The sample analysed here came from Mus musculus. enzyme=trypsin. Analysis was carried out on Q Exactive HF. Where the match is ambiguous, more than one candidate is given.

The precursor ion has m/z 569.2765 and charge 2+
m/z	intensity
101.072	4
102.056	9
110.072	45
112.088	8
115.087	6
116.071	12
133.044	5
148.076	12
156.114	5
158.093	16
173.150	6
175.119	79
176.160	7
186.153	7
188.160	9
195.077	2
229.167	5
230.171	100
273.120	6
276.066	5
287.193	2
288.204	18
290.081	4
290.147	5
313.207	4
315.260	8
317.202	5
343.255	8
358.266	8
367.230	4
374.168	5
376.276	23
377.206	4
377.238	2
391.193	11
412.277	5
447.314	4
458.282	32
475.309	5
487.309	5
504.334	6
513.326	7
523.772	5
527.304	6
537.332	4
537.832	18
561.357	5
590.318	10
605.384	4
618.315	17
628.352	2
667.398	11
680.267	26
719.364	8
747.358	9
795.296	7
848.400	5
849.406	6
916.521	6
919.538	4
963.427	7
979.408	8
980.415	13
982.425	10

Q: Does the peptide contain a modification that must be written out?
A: Yes, the peptide has a TMT 6/10/11-plex tag on the N-terminus and carbamidomethylation on C3.

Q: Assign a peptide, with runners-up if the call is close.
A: (+229.16)-LDC(+57.02)ETDR (99%)

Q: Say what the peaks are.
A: y1 (175.119) | y2 (290.147) | y3 (391.193) | y5 (680.267) | y6 (795.296) | b1 (343.255) | b2 (458.282) | b3 (618.315) | b4 (747.358) | b5 (848.400) | b6 (963.427) | y1-NH3 (158.093) | y2-NH3 (273.120) | y3-NH3 (374.168) | a1 (315.260) | a3 (590.318) | a4 (719.364) | imm. E (102.056) | imm. R-NH3 (112.088) | imm. C(cam) (133.044) | tag ion (230.171)

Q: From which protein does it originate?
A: Ras-related protein Rab-12 (Rab12, P35283), residues 156 to 162.

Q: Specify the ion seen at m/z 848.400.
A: Ion b5 is the peak at m/z 848.400: the first 5 residues (LDCET), charge 1+.

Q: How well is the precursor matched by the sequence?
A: m/z (calc) = 569.2740; error = +4.4 ppm.